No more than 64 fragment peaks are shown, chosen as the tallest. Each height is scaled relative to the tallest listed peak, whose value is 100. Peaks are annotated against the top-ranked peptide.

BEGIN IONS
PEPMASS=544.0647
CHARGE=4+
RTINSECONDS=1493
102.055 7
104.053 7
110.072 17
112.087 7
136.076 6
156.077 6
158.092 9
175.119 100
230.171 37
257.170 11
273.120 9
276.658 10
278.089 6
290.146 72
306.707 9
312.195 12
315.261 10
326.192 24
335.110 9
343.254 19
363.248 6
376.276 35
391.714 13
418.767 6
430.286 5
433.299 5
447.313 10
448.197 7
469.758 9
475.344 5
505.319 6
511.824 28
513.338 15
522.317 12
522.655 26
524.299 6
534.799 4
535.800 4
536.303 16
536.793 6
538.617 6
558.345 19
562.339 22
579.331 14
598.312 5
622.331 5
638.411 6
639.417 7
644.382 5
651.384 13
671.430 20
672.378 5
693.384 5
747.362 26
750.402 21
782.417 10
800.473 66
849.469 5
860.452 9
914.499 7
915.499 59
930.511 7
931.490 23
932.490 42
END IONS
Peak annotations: 376.276 (y1); 447.313 (y2); 579.331 (b7++); 430.286 (y2-NH3); 558.345 (y3-H2O); 102.055 (imm. E); 230.171 (whole tag)
Peptide call: (+229.16)-EGSK(+229.16)PAEPIETEAK(+229.16) (prob. 60%)
Observed mass: 2172.230 Da

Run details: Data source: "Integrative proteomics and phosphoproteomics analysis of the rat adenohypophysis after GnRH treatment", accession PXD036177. The biological source of the sample is Rattus norvegicus. Experimental condition: material: adenohypophysis; multiplexed conditions: negative control and GnRH (gonadorelin) treated. Protein digestion was performed with trypsin. Instrument: Q Exactive HF, HCD.